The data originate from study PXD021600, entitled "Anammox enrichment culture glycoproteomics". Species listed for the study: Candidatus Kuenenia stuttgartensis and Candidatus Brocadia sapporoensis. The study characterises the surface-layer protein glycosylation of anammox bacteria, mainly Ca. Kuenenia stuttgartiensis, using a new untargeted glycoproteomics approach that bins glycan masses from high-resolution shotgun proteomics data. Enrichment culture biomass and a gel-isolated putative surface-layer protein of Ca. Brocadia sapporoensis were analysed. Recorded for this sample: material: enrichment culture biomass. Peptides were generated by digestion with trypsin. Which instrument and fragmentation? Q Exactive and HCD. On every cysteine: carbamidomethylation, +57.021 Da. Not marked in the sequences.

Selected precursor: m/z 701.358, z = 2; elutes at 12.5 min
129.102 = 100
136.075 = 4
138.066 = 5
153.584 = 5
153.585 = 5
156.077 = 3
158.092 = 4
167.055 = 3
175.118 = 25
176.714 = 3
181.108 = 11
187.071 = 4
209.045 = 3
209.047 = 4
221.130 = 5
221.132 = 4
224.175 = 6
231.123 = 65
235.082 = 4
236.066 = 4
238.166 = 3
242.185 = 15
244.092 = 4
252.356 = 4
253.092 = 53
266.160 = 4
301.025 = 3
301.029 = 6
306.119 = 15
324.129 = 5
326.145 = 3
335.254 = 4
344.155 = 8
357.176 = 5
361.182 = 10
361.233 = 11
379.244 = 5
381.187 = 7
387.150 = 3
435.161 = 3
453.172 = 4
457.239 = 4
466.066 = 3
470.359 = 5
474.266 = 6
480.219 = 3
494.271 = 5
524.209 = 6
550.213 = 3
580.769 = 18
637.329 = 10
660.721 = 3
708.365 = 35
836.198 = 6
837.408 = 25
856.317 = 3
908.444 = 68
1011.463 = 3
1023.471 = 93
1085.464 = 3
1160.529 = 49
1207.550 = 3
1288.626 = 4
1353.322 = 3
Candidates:
1. IKHDAEAYLGER - 0.99
PTMs: none
Theoretical neutral mass: 1400.7048 Da
Backbone bonds with an ion: 10 of 11
Protein: Chaperone protein DnaK (hsp70, Q1Q6N6)
Protein's organism: Kuenenia stuttgartiensis
Fragment matches:
129.102 = 100 unassigned
136.075 = 4 immonium Y
138.066 = 5 unassigned
153.584 = 5 unassigned
153.585 = 5 unassigned
156.077 = 3 unassigned
158.092 = 4 y1-NH3
167.055 = 3 unassigned
175.118 = 25 y1
176.714 = 3 unassigned
181.108 = 11 unassigned
187.071 = 4 int DA
209.045 = 3 unassigned
209.047 = 4 unassigned
221.130 = 5 unassigned
221.132 = 4 unassigned
224.175 = 6 b2-H2O
231.123 = 65 unassigned
235.082 = 4 unassigned
236.066 = 4 unassigned
238.166 = 3 int KH-CO
242.185 = 15 b2
244.092 = 4 unassigned
252.356 = 4 unassigned
253.092 = 53 int HD
266.160 = 4 int KH
301.025 = 3 unassigned
301.029 = 6 unassigned
306.119 = 15 unassigned
324.129 = 5 int HDA
326.145 = 3 unassigned
335.254 = 4 unassigned
344.155 = 8 y3-NH3
357.176 = 5 unassigned
361.182 = 10 y3
361.233 = 11 b3-H2O
379.244 = 5 b3
381.187 = 7 int KHD
387.150 = 3 int DAEA
435.161 = 3 unassigned
453.172 = 4 int HDAE
457.239 = 4 y4-NH3
466.066 = 3 unassigned
470.359 = 5 unassigned
474.266 = 6 y4
480.219 = 3 unassigned
494.271 = 5 b4
524.209 = 6 unassigned
550.213 = 3 unassigned
580.769 = 18 y10^2
637.329 = 10 y5
660.721 = 3 unassigned
708.365 = 35 y6
836.198 = 6 unassigned
837.408 = 25 y7
856.317 = 3 unassigned
908.444 = 68 y8
1011.463 = 3 unassigned
1023.471 = 93 y9
1085.464 = 3 unassigned
1160.529 = 49 y10
1207.550 = 3 unassigned
1288.626 = 4 y11
1353.322 = 3 unassigned